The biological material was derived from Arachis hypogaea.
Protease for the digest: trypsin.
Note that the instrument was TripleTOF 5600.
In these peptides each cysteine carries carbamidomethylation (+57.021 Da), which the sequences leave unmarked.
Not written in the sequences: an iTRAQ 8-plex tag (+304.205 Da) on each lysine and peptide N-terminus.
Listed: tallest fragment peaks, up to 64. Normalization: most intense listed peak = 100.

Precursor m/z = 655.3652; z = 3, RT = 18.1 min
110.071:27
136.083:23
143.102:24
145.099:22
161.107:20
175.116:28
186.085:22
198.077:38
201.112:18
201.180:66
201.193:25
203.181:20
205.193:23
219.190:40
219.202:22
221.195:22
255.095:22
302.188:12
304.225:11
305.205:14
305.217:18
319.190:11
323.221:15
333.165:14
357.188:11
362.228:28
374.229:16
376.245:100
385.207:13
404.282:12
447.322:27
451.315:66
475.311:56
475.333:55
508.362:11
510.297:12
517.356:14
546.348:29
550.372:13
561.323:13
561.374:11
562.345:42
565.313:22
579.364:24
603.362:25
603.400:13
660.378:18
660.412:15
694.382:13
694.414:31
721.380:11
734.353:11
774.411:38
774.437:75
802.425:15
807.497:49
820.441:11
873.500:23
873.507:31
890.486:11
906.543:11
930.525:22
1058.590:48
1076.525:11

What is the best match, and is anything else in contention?
AVQGNVGQVLDQK (secure)

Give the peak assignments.
b_1: 376.245
b_5: 774.437
y_1: 451.315
b_2: 475.311
y_4: 807.497
b_8: 1058.590
y_2-NH3: 562.345
b_6: 873.507
y_3: 694.414
a_2: 447.322
b_3: 603.362
y_2: 579.364
b_7: 930.525
b_4: 660.412
cleaved tag: 305.205
y_5: 906.543

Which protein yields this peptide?
ABC transporter E family member (Ahy_Scaffold1g107279, A0A444WV33), residues 179 to 191; the same sequence is also encoded elsewhere (other genes: 1).